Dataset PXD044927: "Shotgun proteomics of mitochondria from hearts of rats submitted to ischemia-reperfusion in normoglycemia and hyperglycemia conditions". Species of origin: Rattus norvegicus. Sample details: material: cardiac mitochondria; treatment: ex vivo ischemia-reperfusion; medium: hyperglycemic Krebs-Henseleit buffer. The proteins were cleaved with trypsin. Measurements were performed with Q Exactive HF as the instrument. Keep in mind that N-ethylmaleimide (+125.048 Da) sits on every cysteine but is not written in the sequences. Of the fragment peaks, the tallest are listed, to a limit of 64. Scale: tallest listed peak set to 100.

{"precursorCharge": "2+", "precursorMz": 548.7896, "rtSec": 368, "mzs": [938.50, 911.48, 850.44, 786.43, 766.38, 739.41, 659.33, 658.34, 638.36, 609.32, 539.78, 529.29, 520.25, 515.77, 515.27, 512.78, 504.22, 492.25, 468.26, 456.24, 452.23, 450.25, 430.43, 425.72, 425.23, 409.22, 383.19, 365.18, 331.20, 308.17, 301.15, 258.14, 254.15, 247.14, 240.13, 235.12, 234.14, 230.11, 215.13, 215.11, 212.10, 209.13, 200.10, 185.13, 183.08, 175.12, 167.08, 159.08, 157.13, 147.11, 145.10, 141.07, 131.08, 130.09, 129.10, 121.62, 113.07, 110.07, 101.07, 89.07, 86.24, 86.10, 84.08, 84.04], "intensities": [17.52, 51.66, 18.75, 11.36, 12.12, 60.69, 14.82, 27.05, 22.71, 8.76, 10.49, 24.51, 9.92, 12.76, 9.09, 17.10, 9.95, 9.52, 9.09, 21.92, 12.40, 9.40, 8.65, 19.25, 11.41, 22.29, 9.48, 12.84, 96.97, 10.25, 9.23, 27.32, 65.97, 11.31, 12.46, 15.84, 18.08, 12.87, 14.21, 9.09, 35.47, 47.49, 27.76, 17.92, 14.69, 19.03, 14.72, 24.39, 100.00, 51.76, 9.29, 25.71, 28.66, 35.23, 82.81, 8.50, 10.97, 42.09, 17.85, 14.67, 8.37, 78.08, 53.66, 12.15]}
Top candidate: GTAQTGLHPSK (almost certain)
PTMs: none | Error: -2.4 ppm | Matched intensity: 57% | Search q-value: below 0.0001 | Protein: Perilipin 4 (Plin4, M0R7S5) | Neutral mass: 1095.565 Da
Assignments: 84.04 is immonium Q-NH3 | 84.08 is immonium K-NH3 | 86.10 is immonium L/I | 101.07 is immonium Q | 110.07 is immonium H | 129.10 is y1-H2O | 130.09 is y1-NH3 | 131.08 is a2 | 141.07 is b2-H2O | 147.11 is y1 | 159.08 is b2 | 200.10 is int AQ | 212.10 is b3-H2O | 230.11 is b3 | 234.14 is y2 | 235.12 is int HP | 301.15 is int TAQ | 308.17 is int GLH | 331.20 is y3 | 409.22 is int TGLH | 425.23 is y8-H2O^2 | 425.72 is y8-NH3^2 | 450.25 is y4-H2O | 468.26 is y4 | 539.78 is p-H2O^2 | 638.36 is y6 | 739.41 is y7 | 766.38 is b8 | 850.44 is y8-NH3 | 938.50 is y9